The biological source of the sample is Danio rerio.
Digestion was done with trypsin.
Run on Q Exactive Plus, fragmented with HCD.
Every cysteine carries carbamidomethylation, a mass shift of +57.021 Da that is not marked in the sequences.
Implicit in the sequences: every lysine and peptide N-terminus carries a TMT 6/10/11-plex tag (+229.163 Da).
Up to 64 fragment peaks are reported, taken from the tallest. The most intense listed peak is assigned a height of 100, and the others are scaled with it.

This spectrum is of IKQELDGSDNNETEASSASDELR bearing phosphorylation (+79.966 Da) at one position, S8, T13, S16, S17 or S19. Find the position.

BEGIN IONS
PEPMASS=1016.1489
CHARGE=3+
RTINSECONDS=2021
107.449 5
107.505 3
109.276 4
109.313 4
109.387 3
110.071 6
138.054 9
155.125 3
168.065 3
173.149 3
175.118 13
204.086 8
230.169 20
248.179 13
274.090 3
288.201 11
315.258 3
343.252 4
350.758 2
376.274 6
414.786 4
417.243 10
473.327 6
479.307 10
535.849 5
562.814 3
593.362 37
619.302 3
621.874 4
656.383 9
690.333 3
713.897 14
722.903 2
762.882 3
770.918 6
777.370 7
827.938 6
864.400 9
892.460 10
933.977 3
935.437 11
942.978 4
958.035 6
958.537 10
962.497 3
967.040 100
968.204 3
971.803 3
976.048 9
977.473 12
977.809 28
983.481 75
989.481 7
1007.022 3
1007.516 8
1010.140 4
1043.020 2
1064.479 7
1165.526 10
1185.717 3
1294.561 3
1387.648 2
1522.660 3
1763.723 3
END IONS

The modification resides on S8; written in full, IKQELDGS(ph)DNNETEASSASDELR. Judged by y(11) at 1165.526, y(12) at 1294.561 and y(14) at 1522.660, the fit is to S8 and not to T13. Localization to S8 is in line with y(8) at 864.400, y(9) at 935.437 and y(11) at 1165.526; localization to S16 is not. On the basis of y(8) at 864.400, y(9) at 935.437 and y(11) at 1165.526, the site that fits is S8, not S17.

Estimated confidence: 99%
Fragment ions: 175.118 [y(1)], 288.201 [y(2)], 417.243 [y(3)], 619.302 [y(5)], 690.333 [y(6)], 777.370 [y(7)], 864.400 [y(8)], 935.437 [y(9)], 1064.479 [y(10)], 1165.526 [y(11)], 1294.561 [y(12)], 1522.660 [y(14)], 343.252 [b(1)], 350.758 [b(2) 2+], 414.786 [b(3) 2+], 479.307 [b(4) 2+], 535.849 [b(5) 2+], 1185.717 [b(6)], 593.362 [b(6) 2+], 621.874 [b(7) 2+], 762.882 [b(9) 2+], 1763.723 [y(17)-H3PO4], 656.383 [b(8)-H3PO4 2+], 713.897 [b(9)-H3PO4 2+], 770.918 [b(10)-H3PO4 2+], 827.938 [b(11)-H3PO4 2+], 892.460 [b(12)-H3PO4 2+], 942.978 [b(13)-H3PO4 2+], 1043.020 [b(15)-H3PO4 2+], 315.258 [a(1)], 983.481 [prec-H3PO4 3+], 1010.140 [prec-H2O 3+], 230.169 [intact tag]